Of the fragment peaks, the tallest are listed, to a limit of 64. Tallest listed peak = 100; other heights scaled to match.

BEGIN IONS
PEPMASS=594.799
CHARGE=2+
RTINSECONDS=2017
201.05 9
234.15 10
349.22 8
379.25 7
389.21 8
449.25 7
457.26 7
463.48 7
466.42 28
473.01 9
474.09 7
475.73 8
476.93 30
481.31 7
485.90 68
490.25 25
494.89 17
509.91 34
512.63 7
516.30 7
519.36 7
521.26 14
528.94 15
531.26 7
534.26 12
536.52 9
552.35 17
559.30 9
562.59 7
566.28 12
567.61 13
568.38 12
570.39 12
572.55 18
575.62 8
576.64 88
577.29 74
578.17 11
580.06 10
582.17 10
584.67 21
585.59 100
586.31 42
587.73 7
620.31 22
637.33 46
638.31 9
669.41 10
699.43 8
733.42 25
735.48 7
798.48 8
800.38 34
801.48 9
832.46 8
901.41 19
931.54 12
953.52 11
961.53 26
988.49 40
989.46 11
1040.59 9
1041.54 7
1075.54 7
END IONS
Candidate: LSSTYFTQNK (0.99)
Mods: none | Matched intensity: 39% | Bond coverage: 6 of 9 | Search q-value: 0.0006 | Protein match: Glycosyltransferase involved in cell wall bisynthesis (SAMN02745229_02876, A0A1M6A4K6) | Location: 113-122 | Species: Butyrivibrio fibrisolvens | Neutral mass: 1187.583 Da
Matched peaks: 490.25 = y4; 637.33 = y5; 800.38 = y6; 901.41 = y7; 988.49 = y8; 494.89 = y8²⁺; 1075.54 = y9; 201.05 = b2; 552.35 = b5; 699.43 = b6; 620.31 = y5-NH3; 485.90 = y8-H2O²⁺; 534.26 = b5-H2O; 389.21 = b4 or y3; 585.59 = p-H2O²⁺; 638.31 = y5 13C; 801.48 = y6 13C; 989.46 = y8 13C

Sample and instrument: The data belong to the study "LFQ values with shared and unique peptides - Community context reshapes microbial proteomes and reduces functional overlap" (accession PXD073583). Synthetic consortia of gut-derived bacteria were grown as single cultures, pairwise cultures and four-member communities in YCFA medium with wheat straw fiber or fructose as the carbon source. Proteomes of cell pellets and supernatants were profiled to test how community partners, versus carbon source, shape each species' protein abundance and functional overlap. Conditions of this sample: medium: YCFA medium. The proteins were cleaved with trypsin. The technique used to fragment the peptides was CID. The fragment scans are low resolution (about ±0.5 m/z).